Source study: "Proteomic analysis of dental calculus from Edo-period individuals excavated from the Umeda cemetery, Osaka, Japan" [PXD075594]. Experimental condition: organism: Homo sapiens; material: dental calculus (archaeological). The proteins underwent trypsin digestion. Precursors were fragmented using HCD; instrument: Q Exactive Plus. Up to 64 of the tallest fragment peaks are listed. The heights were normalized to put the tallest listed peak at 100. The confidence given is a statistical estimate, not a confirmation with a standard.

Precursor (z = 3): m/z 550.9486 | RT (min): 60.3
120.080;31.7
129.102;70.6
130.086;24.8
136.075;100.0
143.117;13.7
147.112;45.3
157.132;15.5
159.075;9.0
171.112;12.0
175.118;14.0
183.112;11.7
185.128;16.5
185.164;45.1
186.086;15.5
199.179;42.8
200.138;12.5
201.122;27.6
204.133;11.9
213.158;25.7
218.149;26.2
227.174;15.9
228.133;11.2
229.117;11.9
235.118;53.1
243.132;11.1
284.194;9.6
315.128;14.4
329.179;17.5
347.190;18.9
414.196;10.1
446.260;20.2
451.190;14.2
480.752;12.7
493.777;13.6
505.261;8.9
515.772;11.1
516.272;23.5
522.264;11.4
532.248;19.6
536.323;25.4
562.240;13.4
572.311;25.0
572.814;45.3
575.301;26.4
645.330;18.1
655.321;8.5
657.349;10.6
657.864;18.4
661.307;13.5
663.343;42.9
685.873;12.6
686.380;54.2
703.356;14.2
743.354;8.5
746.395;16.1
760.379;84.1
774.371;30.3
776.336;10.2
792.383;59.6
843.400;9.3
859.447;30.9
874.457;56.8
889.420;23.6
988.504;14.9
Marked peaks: 147.112 y(1), 218.149 y(2), 347.190 y(3), 446.260 y(4), 575.301 y(5), 703.356 y(6), 760.379 y(7), 859.447 y(8), 505.261 y(14)+++, 235.118 b(2), 451.190 b(4), 663.343 b(6), 792.383 b(7), 129.102 y(1)-H2O, 130.086 y(1)-NH3, 200.138 y(2)-H2O, 201.122 y(2)-NH3, 329.179 y(3)-H2O, 743.354 y(7)-NH3, 532.248 b(5)-H2O, 645.330 b(6)-H2O, 774.371 b(7)-H2O, 315.128 internal GQE, 414.196 internal EVGQ
Proposed peptides:
#1 HPSEVLEVGQEVEAK: confident, 99%
Modifications: none | Formula: C71H115N19O26 | Error: -1.3 ppm | Matched intensity: 45% | Cleavages seen: 12 of 14 | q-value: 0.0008 | Neutral mass: 1649.824 Da